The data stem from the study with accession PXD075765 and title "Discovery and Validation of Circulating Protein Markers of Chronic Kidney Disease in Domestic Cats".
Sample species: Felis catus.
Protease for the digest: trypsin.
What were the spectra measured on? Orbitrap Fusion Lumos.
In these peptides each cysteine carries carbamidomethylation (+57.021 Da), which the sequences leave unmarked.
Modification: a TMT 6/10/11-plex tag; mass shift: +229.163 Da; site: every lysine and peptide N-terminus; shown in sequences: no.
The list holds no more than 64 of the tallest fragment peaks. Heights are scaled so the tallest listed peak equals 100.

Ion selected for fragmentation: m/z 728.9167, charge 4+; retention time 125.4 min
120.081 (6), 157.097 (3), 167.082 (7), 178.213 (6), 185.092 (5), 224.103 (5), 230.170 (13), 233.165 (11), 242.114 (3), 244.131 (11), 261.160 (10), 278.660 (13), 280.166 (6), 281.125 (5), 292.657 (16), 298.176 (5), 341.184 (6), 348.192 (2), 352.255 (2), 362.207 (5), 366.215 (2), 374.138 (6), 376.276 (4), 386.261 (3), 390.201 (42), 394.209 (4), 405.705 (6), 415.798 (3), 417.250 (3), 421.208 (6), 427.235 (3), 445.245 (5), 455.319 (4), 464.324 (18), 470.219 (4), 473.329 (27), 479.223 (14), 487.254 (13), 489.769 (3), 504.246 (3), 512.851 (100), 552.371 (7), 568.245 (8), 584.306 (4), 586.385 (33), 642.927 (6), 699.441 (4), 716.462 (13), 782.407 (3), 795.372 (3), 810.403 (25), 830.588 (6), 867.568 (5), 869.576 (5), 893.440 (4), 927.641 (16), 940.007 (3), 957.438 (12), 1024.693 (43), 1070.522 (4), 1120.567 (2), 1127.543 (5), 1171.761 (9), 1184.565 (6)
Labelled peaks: 120.081: Imm-F, 157.097: int(PS-CO), 167.082: int(PS-H2O), 185.092: int(PS), 224.103: int(GPS-H2O), 230.170: cleaved tag, 233.165: int(IF-CO), 242.114: int(GPS), 261.160: int(IF), 280.166: int(PSI-H2O), 298.176: int(PSI), 348.192: int(SIF), 362.207: a1, 374.138: int(PEM[Oxidation]), 376.276: y1, 390.201: b1, 415.798: y3^2, 421.208: int(PPPE), 445.245: int(PSIF), 455.319: y2-H2O, 464.324: y4^2, 473.329: y2, 487.254: b2, 512.851: y5^2, 552.371: int(PPK), 568.245: int(PPPEM[Oxidation]), 584.306: b3, 586.385: y6^2, 642.927: y7^2, 699.441: int(FPPK), 716.462: y8^2, 782.407: a5, 810.403: b5, 830.588: y3, 893.440: b6-CH4SO, 927.641: y4, 957.438: b6, 1024.693: y5, 1070.522: b7, 1120.567: b9-CH4SO, 1127.543: b8, 1171.761: y6, 1184.565: b9
Rank 1: CPPPEM[Oxidation]LGGPSIFIFPPKPK (confidence 99%)
Modifications: oxidation on M6
Molecular formula: C129[13C]12H221N26[15N]3O32S2
Monoisotopic mass: 2911.6313 Da
Bonds covered: 16 of 19
Observed mass: 2911.638 Da
Residues whose order the peaks leave open: P4-E5, P10-I12